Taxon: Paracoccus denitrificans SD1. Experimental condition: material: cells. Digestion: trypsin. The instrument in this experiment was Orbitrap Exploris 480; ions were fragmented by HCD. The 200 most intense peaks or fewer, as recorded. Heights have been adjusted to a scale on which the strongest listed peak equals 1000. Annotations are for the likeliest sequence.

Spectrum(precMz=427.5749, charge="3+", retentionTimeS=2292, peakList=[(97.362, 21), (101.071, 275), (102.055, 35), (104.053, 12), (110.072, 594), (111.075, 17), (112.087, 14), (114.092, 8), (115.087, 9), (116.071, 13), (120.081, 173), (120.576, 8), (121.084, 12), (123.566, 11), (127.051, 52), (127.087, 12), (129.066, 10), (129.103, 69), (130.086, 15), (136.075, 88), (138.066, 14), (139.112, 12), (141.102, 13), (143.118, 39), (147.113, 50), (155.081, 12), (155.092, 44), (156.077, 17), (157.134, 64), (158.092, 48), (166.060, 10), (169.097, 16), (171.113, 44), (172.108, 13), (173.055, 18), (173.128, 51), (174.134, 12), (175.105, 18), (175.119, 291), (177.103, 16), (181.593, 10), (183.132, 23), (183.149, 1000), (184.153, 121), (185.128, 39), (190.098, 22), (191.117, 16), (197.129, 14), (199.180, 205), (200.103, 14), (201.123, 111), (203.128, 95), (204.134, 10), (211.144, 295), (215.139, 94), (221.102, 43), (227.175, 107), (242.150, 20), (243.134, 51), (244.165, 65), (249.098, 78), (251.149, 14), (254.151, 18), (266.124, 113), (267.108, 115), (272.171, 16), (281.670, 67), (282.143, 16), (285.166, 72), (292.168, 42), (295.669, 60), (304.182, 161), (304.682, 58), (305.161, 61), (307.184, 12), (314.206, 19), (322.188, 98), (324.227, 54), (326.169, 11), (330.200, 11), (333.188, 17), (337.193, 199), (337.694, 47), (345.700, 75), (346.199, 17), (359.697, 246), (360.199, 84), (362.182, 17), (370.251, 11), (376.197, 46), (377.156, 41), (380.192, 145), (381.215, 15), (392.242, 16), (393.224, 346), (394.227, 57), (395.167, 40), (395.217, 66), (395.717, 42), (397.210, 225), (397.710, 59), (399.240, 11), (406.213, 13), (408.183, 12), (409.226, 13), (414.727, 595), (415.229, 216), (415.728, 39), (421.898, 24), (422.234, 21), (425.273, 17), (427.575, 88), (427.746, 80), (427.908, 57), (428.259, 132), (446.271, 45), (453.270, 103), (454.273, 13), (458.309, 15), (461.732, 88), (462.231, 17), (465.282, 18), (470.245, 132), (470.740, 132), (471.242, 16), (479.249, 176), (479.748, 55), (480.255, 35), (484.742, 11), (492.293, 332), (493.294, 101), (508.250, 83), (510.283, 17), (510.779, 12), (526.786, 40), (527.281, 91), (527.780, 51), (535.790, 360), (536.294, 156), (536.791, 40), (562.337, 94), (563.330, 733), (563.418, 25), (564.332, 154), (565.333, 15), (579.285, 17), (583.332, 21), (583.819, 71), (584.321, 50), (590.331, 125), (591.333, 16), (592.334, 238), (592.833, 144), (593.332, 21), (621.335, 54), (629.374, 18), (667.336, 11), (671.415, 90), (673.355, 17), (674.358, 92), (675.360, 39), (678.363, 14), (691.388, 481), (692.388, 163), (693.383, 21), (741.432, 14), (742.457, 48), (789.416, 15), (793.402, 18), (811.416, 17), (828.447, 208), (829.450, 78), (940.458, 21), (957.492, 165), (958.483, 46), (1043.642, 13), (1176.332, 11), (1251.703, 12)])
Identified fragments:
183.15	a2
563.33	y5
414.73	y7++
110.07	imm. H
691.39	y6
535.79	y9++
393.22	y3
492.29	y4
211.14	b2
175.12	y1
101.07	imm. Q
359.70	b6++
592.33	y10++
415.23	y7++ iso1
828.45	y7
199.18	internal-II-CO
479.25	y8++
120.08	imm. F
957.49	y8
692.39	y6 iso1
536.29	y9++ iso1
564.33	y5 iso1
380.19	internal-IEH
592.83	y10++ iso1
470.25	y8-H2O++
590.33	b5
184.15	a2 iso1
267.11	internal-EH
266.12	internal-HQ
227.18	internal-II
453.27	b4
493.29	y4 iso1
322.19	y2
562.34	a5
215.14	internal-IE-CO
674.36	y6-NH3
527.28	y9-NH3++
427.58	precursor+++
360.20	b6++ iso1
508.25	internal-IEHQ
249.10	internal-EH-H2O
829.45	y7 iso1
583.82	y10-NH3++
395.22	b7++
305.16	y2-NH3
295.67	b5++
427.91	precursor+++ iso1
394.23	y3 iso1
479.75	y8++ iso1
324.23	b3
243.13	internal-IE
527.78	y9-NH3++ iso1
584.32	y10-NH3++ iso1
158.09	y1-NH3
376.20	y3-NH3
171.11	internal-AV
395.72	b7++ iso1
377.16	internal-EHQ-H2O
536.79	y9++ iso2
526.79	y9-H2O++
395.17	internal-EHQ
143.12	internal-AV-CO
415.73	y7++ iso2
675.36	y6-NH3 iso1
102.06	imm. E
421.90	precursor-NH3+++
593.33	y10++ iso2
583.33	y10-H2O++
422.23	precursor-NH3+++ iso1
940.46	y8-NH3
242.15	internal-AVA
425.27	a4
111.08	imm. H iso1
362.18	internal-IEH-H2O
811.42	y7-NH3
591.33	b5 iso1
565.33	y5 iso2
200.10	internal-QA
112.09	imm. R-NH3
406.21	y7-NH3++
454.27	b4 iso1
172.11	internal-QA-CO
121.08	imm. F iso1
Plausible peptides: {"PIIEHQAVAFR": "near certain, 99%"}
PTMs: none | Calculated mass: 1279.7037 Da | Explained intensity: 76% | Bonds covered: 10 of 10 | Protein match: 3-sulfinopropanoyl-CoA desulfinase (Pden_2906, A1B646) | Species: Paracoccus denitrificans | Order not fixed by the main ion series: none